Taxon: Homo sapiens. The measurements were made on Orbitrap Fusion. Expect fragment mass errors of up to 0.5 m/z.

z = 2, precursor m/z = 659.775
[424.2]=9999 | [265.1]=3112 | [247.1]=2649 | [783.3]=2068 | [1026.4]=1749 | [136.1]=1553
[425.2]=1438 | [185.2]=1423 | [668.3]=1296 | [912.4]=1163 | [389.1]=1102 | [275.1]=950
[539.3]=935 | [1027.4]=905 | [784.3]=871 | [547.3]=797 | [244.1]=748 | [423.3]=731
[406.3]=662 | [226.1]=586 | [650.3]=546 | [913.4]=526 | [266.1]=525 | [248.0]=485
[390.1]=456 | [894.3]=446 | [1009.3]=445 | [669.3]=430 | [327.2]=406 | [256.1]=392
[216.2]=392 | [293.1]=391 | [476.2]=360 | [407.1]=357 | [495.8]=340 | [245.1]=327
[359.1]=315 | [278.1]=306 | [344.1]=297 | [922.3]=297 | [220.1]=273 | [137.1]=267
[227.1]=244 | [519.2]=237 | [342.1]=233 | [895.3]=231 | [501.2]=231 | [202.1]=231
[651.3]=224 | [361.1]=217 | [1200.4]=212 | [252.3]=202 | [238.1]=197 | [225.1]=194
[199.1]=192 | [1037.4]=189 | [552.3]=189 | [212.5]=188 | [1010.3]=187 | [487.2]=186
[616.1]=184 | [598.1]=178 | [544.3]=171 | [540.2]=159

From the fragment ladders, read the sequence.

The precursor appears at m/z 659.775 with charge 2+; its neutral mass is 1317.535 Da.

y series, C-terminal residue first, counted from water plus a proton (19.018):
y? 185.2: +166.2 = an unassigned stretch
y? 256.1: +70.9 = A
y? 327.2: +71.1 = A
y? 424.2: +97.0 = P
y? 539.3: +115.1 = D
y? 668.3: +129.0 = E
y? 783.3: +115.0 = D
y? 912.4: +129.1 = E
y? 1026.4: +114.0 = N
MH+ minus the last y ion: 292.1 = a gap that could be E + Y

Together the steps give [gap 292.1]NEDEDPAA[gap 166.2], with each open stretch written as its mass.

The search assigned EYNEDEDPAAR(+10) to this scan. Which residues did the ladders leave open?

- EY: calculated 292.106, observed 292.1
- R(+10): calculated 166.109, observed 166.2
Whole peptide: calculated 1317.535 Da, measured 1317.535.

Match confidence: firm, 99%
Identified fragments: imm Y = 136.1, y1 = 185.2, y2 = 256.1, a2 = 265.1, b2-H2O = 275.1, b2 = 293.1, y3 = 327.2, b3-H2O = 389.1, y4-H2O = 406.3, y4 = 424.2, y4 iso1 = 425.2, b4-NH3 = 519.2, y5 = 539.3, y5 iso1 = 540.2, y6-H2O = 650.3, y6 = 668.3, y6 iso1 = 669.3, y7 = 783.3, y7 iso1 = 784.3, y8-H2O = 894.3, y8 = 912.4, y8 iso1 = 913.4, y9-NH3 = 1009.3, y9-NH3 iso1 = 1010.3, y9 = 1026.4, y9 iso1 = 1027.4